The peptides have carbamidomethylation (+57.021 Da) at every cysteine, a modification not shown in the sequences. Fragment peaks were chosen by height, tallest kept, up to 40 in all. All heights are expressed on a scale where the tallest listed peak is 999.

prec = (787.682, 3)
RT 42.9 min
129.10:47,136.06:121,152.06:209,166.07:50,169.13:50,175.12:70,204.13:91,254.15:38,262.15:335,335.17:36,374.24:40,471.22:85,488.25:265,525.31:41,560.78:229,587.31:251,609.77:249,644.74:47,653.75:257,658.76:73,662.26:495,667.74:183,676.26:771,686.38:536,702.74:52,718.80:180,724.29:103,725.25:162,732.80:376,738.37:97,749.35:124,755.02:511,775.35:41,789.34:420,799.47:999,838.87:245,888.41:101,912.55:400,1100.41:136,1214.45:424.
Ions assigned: 175.12 y1 +R | 262.15 y2 +S | 488.25 y4 +PE | 587.31 y5 +V | 686.38 y6 +V | 799.47 y7 +L | 912.55 y8 +L | 525.31 y9++ +H | 725.25 b11++ | 471.22 y4-NH3 | 1100.41 b9-H3PO4 | 1214.45 b10-H3PO4 | 676.26 b11-H3PO4++ | 732.80 b12-H3PO4++ | 789.34 b13-H3PO4++ | 838.87 b14-H3PO4++ | 888.41 b15-H3PO4++ | 755.02 precursor-H3PO4+++
Likeliest peptide: S(ph)EDEERENENHLLVVPESR - firm, 99%
Modified residues: phosphorylation on S1 | Calculated monoisotopic mass: 2360.0282 Da | Matched intensity: 69% | Precursor neutral mass: 2360.024 Da | Order not fixed by the main ion series: S1-N10, P16-E17

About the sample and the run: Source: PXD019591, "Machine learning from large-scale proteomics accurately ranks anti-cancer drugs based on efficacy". The sample was sourced from Homo sapiens. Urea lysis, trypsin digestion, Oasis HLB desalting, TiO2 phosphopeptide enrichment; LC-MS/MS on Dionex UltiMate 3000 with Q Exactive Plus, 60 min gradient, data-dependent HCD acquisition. The sample: material: cancer cell line. Proteins were subjected to digestion with trypsin. Measurements were performed with Q Exactive Plus as the instrument.